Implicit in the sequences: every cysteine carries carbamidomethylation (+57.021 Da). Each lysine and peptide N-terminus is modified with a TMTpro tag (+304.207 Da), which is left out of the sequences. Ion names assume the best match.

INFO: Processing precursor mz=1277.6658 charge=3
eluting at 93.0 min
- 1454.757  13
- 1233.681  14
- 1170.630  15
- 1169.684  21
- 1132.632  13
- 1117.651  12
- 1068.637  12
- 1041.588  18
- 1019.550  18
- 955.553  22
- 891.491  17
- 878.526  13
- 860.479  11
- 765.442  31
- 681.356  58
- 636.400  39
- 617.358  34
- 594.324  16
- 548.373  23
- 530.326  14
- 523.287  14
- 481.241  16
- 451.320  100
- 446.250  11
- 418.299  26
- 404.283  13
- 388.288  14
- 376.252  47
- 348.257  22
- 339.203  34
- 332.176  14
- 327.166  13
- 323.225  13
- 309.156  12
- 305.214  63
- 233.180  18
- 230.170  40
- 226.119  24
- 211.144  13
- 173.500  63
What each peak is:
451.32,y1
636.40,y3
765.44,y4
878.53,y5
1041.59,y6
1170.63,y7
1454.76,y9
376.25,b1
523.29,b2
594.32,b3
681.36,b4
891.49,b6
1019.55,b7
1132.63,b8
1233.68,b9
530.33,b3-CH4SO
617.36,b4-CH4SO
955.55,b7-CH4SO
1068.64,b8-CH4SO
1169.68,b9-CH4SO
348.26,a1
211.14,PL internal
226.12,PQ internal
309.16,TPQ-H2O internal
327.17,TPQ internal
339.20,PLQ internal
305.21,whole tag
What it could be:
#1 AM[Oxidation]ASPLQITPQTATVAFDNVHFEYIEGQK [0.99]
Modified residues: oxidation on M2 | Elemental formula: C160[13C]14H270N38[15N]4O52S | Explained intensity: 72% | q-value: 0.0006 | Protein match: Iron-sulfur clusters transporter ABCB7, mitochondrial (Abcb7, Q704E8) | Species: Rattus norvegicus | Neutral mass: 3829.976 Da | Order not fixed by the main ion series: P5-L6, P10-V20, H21-F22, G27-Q28

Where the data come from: The sample was obtained from Rattus norvegicus. Experimental condition: material: whole brain. Digest: trypsin. Fragmentation was carried out by HCD, with Orbitrap Fusion as the instrument.